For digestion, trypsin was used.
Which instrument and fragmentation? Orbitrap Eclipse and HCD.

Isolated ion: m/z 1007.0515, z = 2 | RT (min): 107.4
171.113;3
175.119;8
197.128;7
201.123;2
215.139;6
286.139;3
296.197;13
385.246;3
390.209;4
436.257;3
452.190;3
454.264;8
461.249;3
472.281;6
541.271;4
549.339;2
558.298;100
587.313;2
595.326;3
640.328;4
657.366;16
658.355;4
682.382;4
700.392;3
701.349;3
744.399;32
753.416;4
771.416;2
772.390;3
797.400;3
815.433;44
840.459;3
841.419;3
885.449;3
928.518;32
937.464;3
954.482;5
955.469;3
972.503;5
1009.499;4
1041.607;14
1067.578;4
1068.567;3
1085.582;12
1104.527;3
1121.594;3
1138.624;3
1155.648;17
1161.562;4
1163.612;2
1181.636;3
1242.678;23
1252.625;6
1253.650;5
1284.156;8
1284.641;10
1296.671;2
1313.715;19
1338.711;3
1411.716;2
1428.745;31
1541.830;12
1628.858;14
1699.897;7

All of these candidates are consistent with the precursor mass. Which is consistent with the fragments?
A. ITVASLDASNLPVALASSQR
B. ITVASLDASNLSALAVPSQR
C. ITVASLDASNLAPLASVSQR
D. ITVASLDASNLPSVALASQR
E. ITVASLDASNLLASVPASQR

E
For the b and y ions, the match counts are 19 for A, 19 for B, 20 for C, 20 for D and 23 for E.

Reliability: secure, 99%
Annotated peaks: y1 175.119, y3 390.209, y4 461.249, y5 558.298, y6 657.366, y7 744.399, y8 815.433, y9 928.518, y10 1041.607, y11 1155.648, y12 1242.678, y13 1313.715, y14 1428.745, y15 1541.830, y16 1628.858, y17 1699.897, b2 215.139, b4 385.246, b5 472.281, b7 700.392, b8 771.416, b10 972.503, b11 1085.582, y5-NH3 541.271, y11-NH3 1138.624, y14-NH3 1411.716, b2-H2O 197.128, b3-H2O 296.197, b5-H2O 454.264, b7-H2O 682.382, b8-H2O 753.416, b10-H2O 954.482, b10-NH3 955.469, b11-H2O 1067.578, b11-NH3 1068.567, b12-NH3 1181.636, b14-H2O 1338.711, int VA 171.113, int TV 201.123